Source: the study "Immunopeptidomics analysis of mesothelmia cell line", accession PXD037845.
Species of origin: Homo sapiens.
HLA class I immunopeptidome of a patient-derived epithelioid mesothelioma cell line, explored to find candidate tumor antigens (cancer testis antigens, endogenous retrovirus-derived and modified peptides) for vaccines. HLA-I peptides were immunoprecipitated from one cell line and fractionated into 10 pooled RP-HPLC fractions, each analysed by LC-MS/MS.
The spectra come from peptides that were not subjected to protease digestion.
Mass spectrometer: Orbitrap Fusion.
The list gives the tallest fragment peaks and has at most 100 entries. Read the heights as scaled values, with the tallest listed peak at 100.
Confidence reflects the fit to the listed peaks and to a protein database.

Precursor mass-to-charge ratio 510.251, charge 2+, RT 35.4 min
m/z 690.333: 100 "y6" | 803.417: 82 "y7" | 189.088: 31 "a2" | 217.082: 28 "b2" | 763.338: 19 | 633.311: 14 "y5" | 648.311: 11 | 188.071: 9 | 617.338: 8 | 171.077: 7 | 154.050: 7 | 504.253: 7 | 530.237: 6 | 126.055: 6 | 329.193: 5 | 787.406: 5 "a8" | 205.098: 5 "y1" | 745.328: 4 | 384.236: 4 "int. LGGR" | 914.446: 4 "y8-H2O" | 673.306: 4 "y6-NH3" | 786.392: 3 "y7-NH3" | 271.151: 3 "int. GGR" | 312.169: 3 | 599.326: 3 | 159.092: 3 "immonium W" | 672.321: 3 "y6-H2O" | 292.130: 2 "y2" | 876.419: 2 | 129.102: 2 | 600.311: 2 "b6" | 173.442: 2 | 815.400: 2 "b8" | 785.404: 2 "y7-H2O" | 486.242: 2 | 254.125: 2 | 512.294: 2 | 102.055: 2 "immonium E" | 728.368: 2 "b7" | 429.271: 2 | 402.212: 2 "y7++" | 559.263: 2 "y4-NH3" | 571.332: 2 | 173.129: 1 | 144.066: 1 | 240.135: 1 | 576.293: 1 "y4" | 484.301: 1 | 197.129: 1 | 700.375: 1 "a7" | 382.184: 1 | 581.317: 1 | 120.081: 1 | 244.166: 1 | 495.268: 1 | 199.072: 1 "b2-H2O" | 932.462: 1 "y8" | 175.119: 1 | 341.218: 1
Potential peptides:
- SELGGRQSW [confident]
Modified residues: none
Elemental formula: C43H66N14O15
Share of listed intensity explained: 71%
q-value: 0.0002
Neutral mass: 1018.487 Da